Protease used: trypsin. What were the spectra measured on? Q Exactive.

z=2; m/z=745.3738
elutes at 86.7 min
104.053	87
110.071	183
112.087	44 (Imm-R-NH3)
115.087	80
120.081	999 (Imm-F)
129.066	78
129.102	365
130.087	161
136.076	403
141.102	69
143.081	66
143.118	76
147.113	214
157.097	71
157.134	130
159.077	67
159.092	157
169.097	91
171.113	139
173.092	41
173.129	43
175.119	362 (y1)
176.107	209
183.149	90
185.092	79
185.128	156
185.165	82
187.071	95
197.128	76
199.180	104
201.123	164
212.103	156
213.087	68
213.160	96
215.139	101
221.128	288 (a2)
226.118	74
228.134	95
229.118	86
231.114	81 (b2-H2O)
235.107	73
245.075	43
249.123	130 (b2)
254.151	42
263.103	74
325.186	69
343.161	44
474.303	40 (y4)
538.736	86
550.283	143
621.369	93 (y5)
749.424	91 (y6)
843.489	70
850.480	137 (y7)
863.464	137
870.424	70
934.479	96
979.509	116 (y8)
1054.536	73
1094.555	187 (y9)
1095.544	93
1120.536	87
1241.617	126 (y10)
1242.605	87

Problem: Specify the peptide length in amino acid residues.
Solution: The peptide has 12 residues.

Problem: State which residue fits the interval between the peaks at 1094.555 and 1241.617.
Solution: For a gap of 147.062, the match is phenylalanine (F), with residue mass 147.068.

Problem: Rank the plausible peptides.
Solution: FTFDETQFSLVR
ID confidence: very strong
Other candidates: none close